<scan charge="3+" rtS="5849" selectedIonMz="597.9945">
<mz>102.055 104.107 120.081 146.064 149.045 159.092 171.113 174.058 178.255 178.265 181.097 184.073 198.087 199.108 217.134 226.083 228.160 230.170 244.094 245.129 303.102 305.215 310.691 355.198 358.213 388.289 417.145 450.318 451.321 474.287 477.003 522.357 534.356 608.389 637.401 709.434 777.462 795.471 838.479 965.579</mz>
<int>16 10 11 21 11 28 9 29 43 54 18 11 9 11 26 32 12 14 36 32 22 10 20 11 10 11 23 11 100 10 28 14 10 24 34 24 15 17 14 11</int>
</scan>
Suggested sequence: (ac)-MENIPTVGLGTWK(tmtpro)
Confidence: near certain
Error: +3.1 ppm
Explained intensity: 43%
Backbone bonds with an ion: 7 of 12
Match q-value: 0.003
Residues whose order the peaks leave open: I4-V7, G8-L9, G10-T11
Peak identities: 451.321: y1; 637.401: y2; 174.058: b1; 159.092: imm(W); 417.145: b3; 303.102: b2; 146.064: a1; 310.691: y2-NH3^2; 795.471: y4; 102.055: imm(E); 777.462: y4-H2O; 965.579: y6; 355.198: internal-PTVG; 474.287: y6-H2O^2; 305.215: intact tag

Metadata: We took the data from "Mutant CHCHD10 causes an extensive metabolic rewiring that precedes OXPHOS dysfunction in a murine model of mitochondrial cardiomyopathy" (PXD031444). Organism: Mus musculus. Experimental condition: material: heart. Cleavage enzyme: trypsin. Tandem mass spectra were obtained on Orbitrap Fusion Lumos by means of HCD fragmentation.